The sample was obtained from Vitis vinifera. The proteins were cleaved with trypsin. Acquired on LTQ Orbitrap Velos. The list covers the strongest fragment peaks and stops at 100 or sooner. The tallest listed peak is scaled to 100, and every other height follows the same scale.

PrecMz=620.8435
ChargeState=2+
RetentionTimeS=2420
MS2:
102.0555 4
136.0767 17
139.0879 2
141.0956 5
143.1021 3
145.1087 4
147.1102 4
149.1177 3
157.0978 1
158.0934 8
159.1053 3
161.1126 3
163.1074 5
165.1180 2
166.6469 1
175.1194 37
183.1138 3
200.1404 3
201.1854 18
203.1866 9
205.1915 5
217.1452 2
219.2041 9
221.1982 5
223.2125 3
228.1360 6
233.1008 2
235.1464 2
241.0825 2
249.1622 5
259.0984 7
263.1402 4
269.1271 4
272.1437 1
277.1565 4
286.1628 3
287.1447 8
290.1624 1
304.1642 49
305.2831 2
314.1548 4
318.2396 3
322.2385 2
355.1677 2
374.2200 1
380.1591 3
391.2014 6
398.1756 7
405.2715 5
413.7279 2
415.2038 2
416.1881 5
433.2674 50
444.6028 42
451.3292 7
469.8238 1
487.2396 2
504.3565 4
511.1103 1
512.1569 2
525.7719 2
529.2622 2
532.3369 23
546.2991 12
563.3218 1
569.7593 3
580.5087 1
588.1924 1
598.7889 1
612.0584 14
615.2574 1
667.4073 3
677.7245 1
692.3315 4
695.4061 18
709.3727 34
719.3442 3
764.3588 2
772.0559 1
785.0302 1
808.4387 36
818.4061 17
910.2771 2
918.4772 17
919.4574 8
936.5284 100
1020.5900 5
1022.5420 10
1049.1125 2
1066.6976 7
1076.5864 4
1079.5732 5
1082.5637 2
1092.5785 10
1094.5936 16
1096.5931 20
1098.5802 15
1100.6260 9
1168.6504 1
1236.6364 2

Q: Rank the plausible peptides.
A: [+304.2054]-QVYIEER, 95%

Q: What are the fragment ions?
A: y1 (175.1194); y2 (304.1642); y4 (546.2991); y5 (709.3727); y5++ (355.1677); y6 (808.4387); b1 (433.2674); b2 (532.3369); b3 (695.4061); y1-NH3 (158.0934); y2-NH3 (287.1447); y3-H2O (415.2038); y3-NH3 (416.1881); y4-NH3 (529.2622); y5-NH3 (692.3315); a1 (405.2715); a2 (504.3565); a3 (667.4073); Imm-E (102.0555); Imm-Y (136.0767)

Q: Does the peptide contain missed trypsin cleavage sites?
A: Missed cleavages: none.

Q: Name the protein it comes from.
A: NTF2 domain-containing protein (VITISV_015564, A5ADY1), residues 441 to 447; the same sequence is also encoded elsewhere (other genes: 4).

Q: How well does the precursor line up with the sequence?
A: The deviation from the calculated m/z of 620.8456 is -3.3 ppm.

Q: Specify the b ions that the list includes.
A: b1, b2 and b3.